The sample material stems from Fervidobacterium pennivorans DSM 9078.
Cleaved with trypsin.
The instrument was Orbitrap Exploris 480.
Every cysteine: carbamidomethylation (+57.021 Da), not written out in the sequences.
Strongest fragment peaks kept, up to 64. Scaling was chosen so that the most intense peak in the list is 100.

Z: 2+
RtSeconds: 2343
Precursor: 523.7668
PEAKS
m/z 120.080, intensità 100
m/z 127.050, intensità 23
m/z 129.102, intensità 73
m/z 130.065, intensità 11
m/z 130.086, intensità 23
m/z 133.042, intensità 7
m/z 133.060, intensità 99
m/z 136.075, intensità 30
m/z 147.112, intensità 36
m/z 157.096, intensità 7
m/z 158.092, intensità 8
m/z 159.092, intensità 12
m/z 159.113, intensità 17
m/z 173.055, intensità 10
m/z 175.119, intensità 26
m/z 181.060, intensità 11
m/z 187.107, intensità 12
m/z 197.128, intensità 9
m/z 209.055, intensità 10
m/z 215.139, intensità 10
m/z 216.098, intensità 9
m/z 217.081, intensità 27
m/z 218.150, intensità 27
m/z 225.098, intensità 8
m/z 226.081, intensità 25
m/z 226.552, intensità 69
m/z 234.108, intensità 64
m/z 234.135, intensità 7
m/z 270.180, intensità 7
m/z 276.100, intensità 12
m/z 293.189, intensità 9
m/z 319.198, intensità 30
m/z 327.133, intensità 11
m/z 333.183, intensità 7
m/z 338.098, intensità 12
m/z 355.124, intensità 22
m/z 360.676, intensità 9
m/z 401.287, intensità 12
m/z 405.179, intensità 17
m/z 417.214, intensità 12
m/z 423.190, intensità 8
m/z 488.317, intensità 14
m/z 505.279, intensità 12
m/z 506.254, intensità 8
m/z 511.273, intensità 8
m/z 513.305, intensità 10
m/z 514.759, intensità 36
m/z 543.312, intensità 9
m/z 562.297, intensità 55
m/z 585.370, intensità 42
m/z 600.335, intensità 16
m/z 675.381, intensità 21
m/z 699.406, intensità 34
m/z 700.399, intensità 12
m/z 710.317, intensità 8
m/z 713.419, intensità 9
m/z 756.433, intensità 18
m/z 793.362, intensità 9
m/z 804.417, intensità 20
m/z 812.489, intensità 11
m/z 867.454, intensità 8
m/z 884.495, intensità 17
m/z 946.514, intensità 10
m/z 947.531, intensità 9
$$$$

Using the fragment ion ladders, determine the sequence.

With a charge of 2+, the precursor at m/z 523.7668 amounts to 1045.519 Da as a neutral molecule.

Take water plus a proton (19.018) as the start and read the y series from the C-terminus:
y1 147.112: +128.094 = K
y2 218.150: +71.038 = A
y3 319.198: +101.048 = T
y4 505.279: +186.081 = W
y5 562.297: +57.018 = G
y6 675.381: +113.084 = L/I
y7 804.417: +129.036 = E
Final y -> MH+: 242.11 = possibly E + L/I, or N + Q (order not shown)

The steps fix <242.11>ELGWTAK, where a mass stands for residues that they leave open. Mass does not tell L from I, so L stands for either.

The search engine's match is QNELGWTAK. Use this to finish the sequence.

242.11 Da is QN, whose residues add up to 242.102.
The whole peptide comes to 1045.519 Da, against 1045.519 measured.

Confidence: secure
Fragment matches:
129.102	y1-H2O
562.297	y5
514.759	parent-H2O^2
147.112	y1
319.198	y3
218.150	y2
226.081	b2-NH3
130.086	y1-NH3
355.124	b3-NH3
675.381	y6
804.417	y7
505.279	y4
159.092	imm. W
225.098	b2-H2O
710.317	b6-H2O
Likely interfering peptide: GDFTEHQGNPSLLR/3 at m/z 524.26, with b2 173.055, y1 175.119, y3 401.287, y4 488.317, y5 585.370, y7 756.433, y8 884.495